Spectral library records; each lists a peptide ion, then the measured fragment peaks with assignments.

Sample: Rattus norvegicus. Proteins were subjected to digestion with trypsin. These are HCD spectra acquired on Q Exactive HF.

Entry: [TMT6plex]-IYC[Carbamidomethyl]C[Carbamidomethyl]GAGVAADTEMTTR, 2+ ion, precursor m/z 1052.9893
116.995 / 191
117.051 / 261
117.106 / 100
138.055 / 166
158.093 / 56 y1-NH3
168.066 / 96
173.150 / 66
175.120 / 307 y1
176.160 / 43
204.087 / 135
230.171 / 650 cleaved tag
259.141 / 77 y2-NH3
272.172 / 64
276.168 / 70 y2
304.299 / 119
315.260 / 427 a1
343.254 / 843 b1
343.300 / 45
377.216 / 59 y3
478.326 / 53 a2
506.319 / 361 b2
508.255 / 256 y4
555.766 / 47
591.287 / 53
638.356 / 56 a3
666.348 / 180 b3
735.366 / 53
738.346 / 999 y6
738.490 / 60
740.344 / 52
798.394 / 79
826.388 / 162 b4
853.380 / 103 y7
883.406 / 116 b5
924.411 / 107 y8
926.452 / 86
954.434 / 187 b6
955.452 / 87
995.456 / 187 y9
1007.489 / 42
1011.463 / 158 b7
1014.505 / 41
1030.980 / 152
1031.965 / 131
1043.990 / 137 prec-H2O++
1044.486 / 258 prec-NH3++
1082.532 / 64 a8
1110.525 / 249 b8
1151.535 / 172 y11
1181.568 / 136 b9
1222.580 / 75 y12
1252.604 / 75 b10
1279.597 / 184 y13
1367.629 / 386 b11
1369.611 / 65
1439.630 / 182 y14
1597.710 / 69 b13
1598.737 / 89
1599.655 / 227 y15
1762.729 / 393 y16
1875.827 / 68
1946.846 / 83
1947.847 / 223
1951.865 / 93
Match confidence: 99%